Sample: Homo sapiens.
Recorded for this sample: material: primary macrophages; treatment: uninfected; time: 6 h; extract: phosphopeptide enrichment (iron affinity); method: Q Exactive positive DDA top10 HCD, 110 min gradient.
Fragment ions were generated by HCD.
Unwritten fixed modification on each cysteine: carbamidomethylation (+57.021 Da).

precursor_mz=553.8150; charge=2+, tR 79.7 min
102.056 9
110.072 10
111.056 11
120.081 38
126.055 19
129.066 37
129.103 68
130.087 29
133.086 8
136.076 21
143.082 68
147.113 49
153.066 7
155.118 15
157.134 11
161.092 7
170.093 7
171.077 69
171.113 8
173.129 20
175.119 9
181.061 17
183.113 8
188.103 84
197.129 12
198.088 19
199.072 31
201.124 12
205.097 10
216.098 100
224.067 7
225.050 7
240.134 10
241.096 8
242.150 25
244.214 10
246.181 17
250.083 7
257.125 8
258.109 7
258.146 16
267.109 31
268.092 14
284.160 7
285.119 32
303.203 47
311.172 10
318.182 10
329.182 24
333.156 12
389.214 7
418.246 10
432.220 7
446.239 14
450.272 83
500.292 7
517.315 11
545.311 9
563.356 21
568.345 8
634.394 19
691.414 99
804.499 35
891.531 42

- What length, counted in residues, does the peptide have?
  Residue count: 11.

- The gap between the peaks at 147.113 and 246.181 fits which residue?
  The residue matching the gap of 99.068 is valine (V), residue mass 99.068.

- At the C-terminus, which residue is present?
  Lysine (K).

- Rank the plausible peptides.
  1) NTSLGAIFGVK 99%

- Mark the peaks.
  Imm-F 120.081 | int GA 129.066 | y1-H2O 129.103 | y1-NH3 130.087 | y1 147.113 | int LG 171.113 | int SL-CO 173.129 | int SL-H2O 183.113 | a2 188.103 | b2-H2O 198.088 | b2-NH3 199.072 | int SL 201.124 | int FG 205.097 | b2 216.098 | int SLG-H2O 240.134 | int LGA 242.150 | y2 246.181 | int SLG 258.146 | b3-H2O 285.119 | y3 303.203 | int IFG 318.182 | int SLGA 329.182 | y4 450.272 | y5 563.356 | y6 634.394 | y7 691.414 | y8 804.499 | y9 891.531

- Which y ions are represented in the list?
  y1, y2, y3, y4, y5, y6, y7, y8 and y9.

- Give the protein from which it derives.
  Sulfide:quinone oxidoreductase, mitochondrial (SQOR, Q9Y6N5), residues 230 to 240.